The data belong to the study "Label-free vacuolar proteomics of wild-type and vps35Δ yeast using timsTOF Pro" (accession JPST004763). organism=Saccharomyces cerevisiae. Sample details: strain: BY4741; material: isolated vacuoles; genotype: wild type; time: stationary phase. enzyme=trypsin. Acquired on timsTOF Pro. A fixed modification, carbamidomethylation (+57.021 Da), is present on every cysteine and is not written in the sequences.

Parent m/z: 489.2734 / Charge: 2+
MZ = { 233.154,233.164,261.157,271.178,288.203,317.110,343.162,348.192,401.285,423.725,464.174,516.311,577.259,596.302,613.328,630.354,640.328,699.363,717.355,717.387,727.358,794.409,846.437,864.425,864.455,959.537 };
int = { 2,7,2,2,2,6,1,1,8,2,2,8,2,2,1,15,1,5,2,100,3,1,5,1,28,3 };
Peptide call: LFSNDIIR
How sure: secure, 99%
Mods: none; Formula: C44H72N12O13; Theoretical neutral mass: 976.5342 Da; Error: -2.0 ppm; Bond coverage: 6 of 7; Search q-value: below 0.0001; Protein's organism: Saccharomyces cerevisiae; Order taken from the database: I7-R8
Matched peaks: 288.203 = y2 +IR, 401.285 = y3 +I, 516.311 = y4 +D, 630.354 = y5 +N, 717.387 = y6 +S, 864.455 = y7 +F, 261.157 = b2 +LF, 348.192 = b3 +S, 577.259 = b5 +ND, 271.178 = y2-NH3, 613.328 = y5-NH3, 846.437 = y7-H2O, 423.725 = y7-H2O^2, 233.164 = a2, 317.110 = SND internal, 343.162 = NDI internal, 464.174 = FSND internal